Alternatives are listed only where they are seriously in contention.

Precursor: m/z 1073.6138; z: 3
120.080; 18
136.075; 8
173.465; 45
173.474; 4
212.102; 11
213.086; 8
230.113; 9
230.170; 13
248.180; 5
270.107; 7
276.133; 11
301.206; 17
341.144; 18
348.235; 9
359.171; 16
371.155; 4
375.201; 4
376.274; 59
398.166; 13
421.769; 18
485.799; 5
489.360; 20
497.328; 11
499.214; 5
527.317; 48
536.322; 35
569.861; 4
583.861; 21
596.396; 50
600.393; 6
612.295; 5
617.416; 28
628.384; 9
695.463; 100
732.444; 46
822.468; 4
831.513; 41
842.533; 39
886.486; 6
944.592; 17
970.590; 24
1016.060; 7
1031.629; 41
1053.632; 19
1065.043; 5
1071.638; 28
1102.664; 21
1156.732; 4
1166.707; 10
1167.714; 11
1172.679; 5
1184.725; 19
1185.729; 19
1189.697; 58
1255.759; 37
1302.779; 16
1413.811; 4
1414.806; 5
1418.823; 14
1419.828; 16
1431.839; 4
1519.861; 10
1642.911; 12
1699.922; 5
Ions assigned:
695.463 → b5
376.274 → y1
1189.697 → y9
596.396 → b4
732.444 → y4
1031.629 → y7
831.513 → y5
842.533 → b6
1255.759 → b10
1071.638 → b8
617.416 → y3
970.590 → b7
1102.664 → y8
489.360 → y2
1185.729 → b9 iso1
1184.725 → b9
1053.632 → b8-H2O
341.144 → int PDQ
120.080 → imm F
944.592 → y6
301.206 → b1
1419.828 → b11 iso1
1302.779 → y10
1418.823 → b11
398.166 → int GPDQ
230.170 → intact tag
1642.911 → y13
497.328 → b3
276.133 → int FQ
212.102 → int QT-H2O
1167.714 → b9-H2O iso1
1519.861 → b12
1166.707 → b9-H2O
230.113 → int QT
213.086 → int PD
136.075 → imm Y
270.107 → int GPD
600.393 → y3-NH3
1172.679 → y9-NH3
612.295 → int PDQLSA
1414.806 → y11-NH3 iso1
371.155 → int TGPD
1156.732 → a9
375.201 → int VFQ
1413.811 → y11-NH3
Top hit: [TMT6plex]-APVVVFQTLAYTGPDQLSASLVDQIK[TMT6plex]
Certainty: probable, 90%
Modified residues: a TMT 6/10/11-plex tag on the N-terminus and a TMT 6/10/11-plex tag on K26 | Molecular formula: C142[13C]8H242N32[15N]2O43 | Bonds covered: 22 of 25 | Species: Chaetomium thermophilum | Observed mass: 3217.820 Da | Order not fixed by the main ion series: P2-V3, P14-Q16

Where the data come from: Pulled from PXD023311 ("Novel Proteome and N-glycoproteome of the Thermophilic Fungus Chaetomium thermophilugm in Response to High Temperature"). In terms of species, the sample is from Thermochaetoides thermophila. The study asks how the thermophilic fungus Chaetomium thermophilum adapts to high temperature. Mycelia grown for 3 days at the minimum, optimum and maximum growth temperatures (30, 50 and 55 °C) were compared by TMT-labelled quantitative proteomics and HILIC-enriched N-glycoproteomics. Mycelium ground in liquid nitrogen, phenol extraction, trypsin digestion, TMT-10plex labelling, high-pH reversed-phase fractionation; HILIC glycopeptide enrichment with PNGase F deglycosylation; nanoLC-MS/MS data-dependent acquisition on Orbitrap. Experimental condition: strain: CGMCC 3.17990; material: mycelium; medium: CCM medium; time: 3 days growth; temperature: 30, 50 and 55 °C mixed in one TMT set; fraction: 2. Enzymatic digestion was performed using trypsin. The spectra come from Q Exactive Plus, and fragmentation was by HCD.